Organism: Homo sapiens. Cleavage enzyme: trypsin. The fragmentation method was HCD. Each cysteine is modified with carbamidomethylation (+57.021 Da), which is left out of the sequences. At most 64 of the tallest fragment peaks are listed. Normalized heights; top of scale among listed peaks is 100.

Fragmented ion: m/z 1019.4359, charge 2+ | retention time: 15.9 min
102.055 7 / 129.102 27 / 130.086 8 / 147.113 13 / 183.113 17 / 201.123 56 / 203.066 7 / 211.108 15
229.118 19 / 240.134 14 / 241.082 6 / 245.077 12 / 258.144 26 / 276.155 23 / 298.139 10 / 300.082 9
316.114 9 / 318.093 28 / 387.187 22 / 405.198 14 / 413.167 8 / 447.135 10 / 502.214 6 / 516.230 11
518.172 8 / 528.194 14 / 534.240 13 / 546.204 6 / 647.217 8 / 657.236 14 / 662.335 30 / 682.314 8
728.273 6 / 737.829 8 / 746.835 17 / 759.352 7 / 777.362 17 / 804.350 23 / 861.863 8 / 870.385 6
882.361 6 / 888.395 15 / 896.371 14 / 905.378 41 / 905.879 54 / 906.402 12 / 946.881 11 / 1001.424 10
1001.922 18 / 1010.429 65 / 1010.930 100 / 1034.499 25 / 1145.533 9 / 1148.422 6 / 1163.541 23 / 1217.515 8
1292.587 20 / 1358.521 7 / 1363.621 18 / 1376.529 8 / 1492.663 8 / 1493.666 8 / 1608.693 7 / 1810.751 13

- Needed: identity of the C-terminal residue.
  Lysine [K].

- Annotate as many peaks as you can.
  147.113: y1 +K, 276.155: y2 +E, 405.198: y3 +E, 534.240: y4 +E, 662.335: y5 +K, 777.362: y6 +D, 906.402: y7 +E, 1034.499: y8 +K, 1163.541: y9 +E, 1292.587: y10 +E, 1363.621: y11 +A, 682.314: y11++, 1492.663: y12 +E, 746.835: y12++, 804.350: y13++ +D, 861.863: y14++ +D, 905.378: y15++ +S, 229.118: b2 +EV, 546.204: b5 +SDD, 1376.529: b12, 129.102: y1-H2O, 130.086: y1-NH3, 258.144: y2-H2O, 387.187: y3-H2O, 516.230: y4-H2O, 759.352: y6-H2O, 888.395: y7-H2O, 1145.533: y9-H2O, 737.829: y12-H2O++, 896.371: y15-H2O++, 211.108: b2-H2O, 298.139: b3-H2O, 413.167: b4-H2O, 528.194: b5-H2O, 657.236: b6-H2O, 728.273: b7-H2O, 1358.521: b12-H2O, 102.055: a1, 201.123: a2, 1010.429: precursor-H2O++, 1010.930: precursor-NH3++, 203.066: internal SD, 245.077: internal DE, 300.082: internal SDD-H2O, 316.114: internal DEA, 318.093: internal SDD, 447.135: internal SDDE, 502.214: internal EKED, 905.879: y15++ iso1, 1493.666: y12 iso1

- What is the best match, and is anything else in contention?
  EVSDDEAEEKEDKEEEK (confidence 0.99)

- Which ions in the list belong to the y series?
  y1, y2, y3, y4, y5, y6, y7, y8, y9, y10, y11, y12, y13, y14 and y15.

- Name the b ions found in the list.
  b2, b5 and b12.